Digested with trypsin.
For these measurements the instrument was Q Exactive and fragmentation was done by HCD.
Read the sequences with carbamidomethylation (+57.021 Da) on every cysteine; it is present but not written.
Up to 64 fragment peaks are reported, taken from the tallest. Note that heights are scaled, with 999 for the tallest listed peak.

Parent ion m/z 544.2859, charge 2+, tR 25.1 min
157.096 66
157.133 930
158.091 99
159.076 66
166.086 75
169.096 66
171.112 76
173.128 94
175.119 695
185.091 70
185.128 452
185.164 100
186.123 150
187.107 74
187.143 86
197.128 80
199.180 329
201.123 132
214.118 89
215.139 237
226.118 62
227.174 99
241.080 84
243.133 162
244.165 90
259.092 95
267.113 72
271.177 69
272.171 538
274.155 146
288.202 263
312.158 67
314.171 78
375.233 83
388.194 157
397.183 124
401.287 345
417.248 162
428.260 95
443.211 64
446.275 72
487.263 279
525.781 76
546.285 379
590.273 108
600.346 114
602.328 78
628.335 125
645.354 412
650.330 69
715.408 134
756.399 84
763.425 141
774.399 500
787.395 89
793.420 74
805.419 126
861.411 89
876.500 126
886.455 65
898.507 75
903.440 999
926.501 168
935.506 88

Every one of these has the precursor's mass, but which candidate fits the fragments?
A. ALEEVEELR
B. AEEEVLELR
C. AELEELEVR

ALEEVEELR, choice A.

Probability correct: 99%
Fragment matches: 175.12 (y1) | 288.20 (y2) | 417.25 (y3) | 546.29 (y4) | 645.35 (y5) | 774.40 (y6) | 903.44 (y7) | 185.13 (b2) | 314.17 (b3) | 443.21 (b4) | 158.09 (y1-NH3) | 271.18 (y2-NH3) | 628.34 (y5-NH3) | 157.13 (a2) | 215.14 (int. LE-CO) | 241.08 (int. EE-H2O) | 243.13 (int. LE) | 259.09 (int. EE)